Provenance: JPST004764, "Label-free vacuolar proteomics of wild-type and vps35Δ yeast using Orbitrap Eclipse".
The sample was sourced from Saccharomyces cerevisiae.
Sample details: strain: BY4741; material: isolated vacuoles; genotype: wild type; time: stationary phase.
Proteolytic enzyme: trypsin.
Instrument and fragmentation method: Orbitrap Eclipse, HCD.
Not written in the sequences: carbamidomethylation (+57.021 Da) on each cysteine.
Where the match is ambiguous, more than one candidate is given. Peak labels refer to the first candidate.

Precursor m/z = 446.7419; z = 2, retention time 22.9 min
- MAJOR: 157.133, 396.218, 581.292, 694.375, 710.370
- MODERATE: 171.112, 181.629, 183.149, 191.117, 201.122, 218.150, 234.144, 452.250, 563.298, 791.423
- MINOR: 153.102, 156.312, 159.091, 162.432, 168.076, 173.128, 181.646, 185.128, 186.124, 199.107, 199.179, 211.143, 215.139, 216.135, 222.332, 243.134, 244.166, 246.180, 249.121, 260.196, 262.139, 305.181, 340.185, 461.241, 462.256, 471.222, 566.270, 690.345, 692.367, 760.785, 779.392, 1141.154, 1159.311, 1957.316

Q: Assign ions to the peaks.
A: y2 +SK (234.144), y3 +A (305.181), y4 +F (452.250), y5 +E (581.292), y6 +L (694.375), y7 +P (791.423), y7++ (396.218), b2 +TP (199.107), y2-H2O (216.135), a2 (171.112), internal PL-CO (183.149), internal PL (211.143), internal LE-CO (215.139), internal LE (243.134), internal PLE (340.185), internal LEFA (461.241)

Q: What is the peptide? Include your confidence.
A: TPLEFASK (confidence 99%)

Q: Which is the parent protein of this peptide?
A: Cysteine proteinase 1, mitochondrial (LAP3, Q01532), residues 281 to 288.

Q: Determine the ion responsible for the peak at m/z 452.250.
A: m/z 452.250 is identified as y4, representing the last 4 residues (FASK), charge 1+.